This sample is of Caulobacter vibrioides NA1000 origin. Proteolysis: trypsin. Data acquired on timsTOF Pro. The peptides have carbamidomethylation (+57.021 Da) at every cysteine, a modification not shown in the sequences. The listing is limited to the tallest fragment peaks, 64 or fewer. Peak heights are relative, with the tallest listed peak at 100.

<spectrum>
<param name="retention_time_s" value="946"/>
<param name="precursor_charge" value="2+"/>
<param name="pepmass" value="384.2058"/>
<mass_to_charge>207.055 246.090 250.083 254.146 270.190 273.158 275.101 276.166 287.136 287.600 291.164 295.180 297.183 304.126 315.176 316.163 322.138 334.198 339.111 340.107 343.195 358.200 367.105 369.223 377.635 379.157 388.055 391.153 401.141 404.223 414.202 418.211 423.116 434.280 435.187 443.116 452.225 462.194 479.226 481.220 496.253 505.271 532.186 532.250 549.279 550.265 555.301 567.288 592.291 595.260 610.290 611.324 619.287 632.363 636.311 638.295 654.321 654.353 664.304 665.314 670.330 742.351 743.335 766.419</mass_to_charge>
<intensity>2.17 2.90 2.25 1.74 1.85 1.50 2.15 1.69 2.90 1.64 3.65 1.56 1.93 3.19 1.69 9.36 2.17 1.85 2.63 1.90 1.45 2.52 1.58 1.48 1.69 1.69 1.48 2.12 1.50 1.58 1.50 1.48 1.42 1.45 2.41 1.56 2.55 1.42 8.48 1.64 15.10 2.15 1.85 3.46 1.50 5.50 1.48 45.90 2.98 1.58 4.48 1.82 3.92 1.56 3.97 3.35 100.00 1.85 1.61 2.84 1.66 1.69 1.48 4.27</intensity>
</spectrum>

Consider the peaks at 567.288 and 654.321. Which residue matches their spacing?
They sit 87.033 apart, and that matches serine (S) (residue mass 87.032).

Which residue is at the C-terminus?
R (arginine).

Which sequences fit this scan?
ISAYGTR, 99%

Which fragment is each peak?
* 276.166 = y2
* 496.253 = y4
* 567.288 = y5
* 654.321 = y6
* 315.176 = y3-H2O
* 316.163 = y3-NH3
* 479.226 = y4-NH3
* 549.279 = y5-H2O
* 550.265 = y5-NH3
* 636.311 = y6-H2O
* 254.146 = b3-H2O
* 304.126 = SAY-H2O internal
* 322.138 = SAY internal